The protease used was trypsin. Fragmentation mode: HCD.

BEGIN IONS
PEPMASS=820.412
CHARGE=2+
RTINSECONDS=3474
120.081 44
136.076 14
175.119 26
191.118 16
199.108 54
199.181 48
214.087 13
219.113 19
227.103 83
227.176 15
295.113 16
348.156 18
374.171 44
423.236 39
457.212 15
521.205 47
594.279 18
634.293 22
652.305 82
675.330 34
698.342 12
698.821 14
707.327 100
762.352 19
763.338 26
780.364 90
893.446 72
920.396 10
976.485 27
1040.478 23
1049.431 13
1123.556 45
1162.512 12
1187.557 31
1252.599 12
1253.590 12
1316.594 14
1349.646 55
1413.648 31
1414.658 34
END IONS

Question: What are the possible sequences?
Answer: IIPEFM[+15.9949]IQGGDFTR
P(correct): 0.99
Other contenders: none in contention

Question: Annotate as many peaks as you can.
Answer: 707.327 = y12^2+, 780.364 = y7, 227.103 = internal-PE, 652.305 = y6, 893.446 = y8, 1349.646 = y12-CH4SO, 199.108 = internal-PE-CO, 199.181 = a2, 521.205 = internal-PEFM[+15.9949], 1123.556 = y10-CH4SO, 374.171 = internal-PEF, 120.081 = imm. F, 423.236 = y3, 1414.658 = y12 13C, 675.330 = y12-CH4SO^2+, 1187.557 = y10, 1413.648 = y12, 976.485 = y9-CH4SO, 763.338 = y7-NH3, 175.119 = y1, 1040.478 = y9, 634.293 = y6-H2O, 762.352 = y7-H2O, 594.279 = y10^2+, 295.113 = internal-FM[+15.9949], 227.176 = b2, 1316.594 = y11, 1252.599 = y11-CH4SO